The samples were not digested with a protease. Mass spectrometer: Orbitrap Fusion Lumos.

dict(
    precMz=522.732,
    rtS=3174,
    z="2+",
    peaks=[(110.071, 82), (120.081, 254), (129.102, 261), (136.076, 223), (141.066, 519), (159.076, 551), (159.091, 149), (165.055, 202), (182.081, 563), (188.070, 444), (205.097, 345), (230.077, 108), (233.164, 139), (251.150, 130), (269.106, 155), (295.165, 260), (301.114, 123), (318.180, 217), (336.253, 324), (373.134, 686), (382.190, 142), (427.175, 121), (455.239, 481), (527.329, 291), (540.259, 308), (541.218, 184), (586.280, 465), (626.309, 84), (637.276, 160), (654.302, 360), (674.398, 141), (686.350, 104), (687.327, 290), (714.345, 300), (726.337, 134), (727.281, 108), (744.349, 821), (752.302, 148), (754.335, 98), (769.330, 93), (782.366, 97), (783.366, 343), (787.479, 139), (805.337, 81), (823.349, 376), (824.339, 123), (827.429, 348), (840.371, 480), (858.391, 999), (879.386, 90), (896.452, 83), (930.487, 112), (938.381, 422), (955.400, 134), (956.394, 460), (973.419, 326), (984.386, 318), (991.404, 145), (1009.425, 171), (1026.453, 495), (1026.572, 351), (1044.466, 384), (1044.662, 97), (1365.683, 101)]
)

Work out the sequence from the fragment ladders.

The precursor ion (m/z 522.732, charge 2+) has a neutral mass of 1043.449 Da.

The y ions, taken from the C-terminus, build up from water plus a proton (19.018):
y1 205.097: +186.079 = W
y2 318.180: +113.083 = L/I
y3 455.239: +137.059 = H
y4 586.280: +131.041 = M
y5 687.327: +101.047 = T
y6 744.349: +57.022 = G
y7 858.391: +114.042 = N
y8 973.419: +115.028 = D
What is left from the last y ion to MH+: 71.04 = A

From a start of one proton (1.007), the b ions read from the N-terminal end:
b? 301.114: +300.107 = tentatively H + Y, or N + W, order unknown
b? 727.281: +426.167 = an unread stretch
b? 840.371: +113.090 = L/I
End of the b ladder to MH+ - H2O: 186.08 = W

Assigned peptide ADNGTMHLW, theoretical mass 1043.449 Da. These steps cannot tell L from I.

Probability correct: 0.99
Assigned peaks: y7 = 858.391, y6 = 744.349, a2 = 159.076, y3 = 455.239, b8 = 840.371, y4 = 586.280, y8-NH3 = 956.394, y1 = 205.097, y8 = 973.419, y5 = 687.327, y2 = 318.180, imm(W) = 159.091, internal MHL = 382.190, y6-H2O = 726.337, y8-H2O = 955.400, b3 = 301.114, internal GTMH = 427.175, b7 = 727.281, imm(H) = 110.071